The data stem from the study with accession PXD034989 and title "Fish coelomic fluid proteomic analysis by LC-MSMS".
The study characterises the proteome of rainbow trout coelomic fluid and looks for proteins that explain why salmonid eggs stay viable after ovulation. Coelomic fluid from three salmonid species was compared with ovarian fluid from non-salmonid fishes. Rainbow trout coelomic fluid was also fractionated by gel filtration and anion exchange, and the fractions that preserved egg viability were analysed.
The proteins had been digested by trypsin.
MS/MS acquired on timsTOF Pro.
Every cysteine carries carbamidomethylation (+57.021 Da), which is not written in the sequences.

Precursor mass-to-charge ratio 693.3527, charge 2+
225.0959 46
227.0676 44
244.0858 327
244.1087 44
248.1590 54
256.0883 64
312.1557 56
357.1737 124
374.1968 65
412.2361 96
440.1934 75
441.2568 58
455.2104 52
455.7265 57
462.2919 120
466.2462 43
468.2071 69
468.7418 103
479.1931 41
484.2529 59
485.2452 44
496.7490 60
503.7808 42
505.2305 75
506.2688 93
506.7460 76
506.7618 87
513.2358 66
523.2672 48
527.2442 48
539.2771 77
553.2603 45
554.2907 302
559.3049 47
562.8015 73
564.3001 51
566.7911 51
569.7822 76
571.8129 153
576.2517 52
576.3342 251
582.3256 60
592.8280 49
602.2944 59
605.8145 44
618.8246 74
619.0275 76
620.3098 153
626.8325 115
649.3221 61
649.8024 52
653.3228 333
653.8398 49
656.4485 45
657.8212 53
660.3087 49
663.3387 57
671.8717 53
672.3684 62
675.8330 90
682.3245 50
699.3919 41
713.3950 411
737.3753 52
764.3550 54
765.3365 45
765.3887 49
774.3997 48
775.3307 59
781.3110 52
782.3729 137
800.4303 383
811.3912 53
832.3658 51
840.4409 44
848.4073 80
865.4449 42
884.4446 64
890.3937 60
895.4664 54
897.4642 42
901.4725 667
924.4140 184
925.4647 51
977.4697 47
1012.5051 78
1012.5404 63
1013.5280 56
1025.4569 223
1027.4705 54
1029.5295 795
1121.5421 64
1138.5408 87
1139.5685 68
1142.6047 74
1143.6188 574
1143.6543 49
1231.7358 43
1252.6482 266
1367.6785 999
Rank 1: DQLQTSHNTLTK [99%]
PTMs: none | Matched intensity: 43% | Backbone bonds with an ion: 10 of 11 | Observed mass: 1384.691 Da
Labelled peaks:
ion	m/z
int SH	225.0959
b2-NH3	227.0676
y2	248.1590
b3	357.1737
y4	462.2919
b4-NH3	468.2071
y9-H2O^2+	506.2688
y9-NH3^2+	506.7618
b9^2+	513.2358
y5-NH3	559.3049
y10-H2O^2+	562.8015
b10^2+	569.7822
y10^2+	571.8129
y5	576.3342
b11^2+	620.3098
y11-H2O^2+	626.8325
y6	713.3950
y7	800.4303
y8-NH3	884.4446
y8	901.4725
b8	924.4140
y9-NH3	1012.5051
b9	1025.4569
y9	1029.5295
b10-NH3	1121.5421
b10	1138.5408
y10	1142.6047
y11-H2O	1252.6482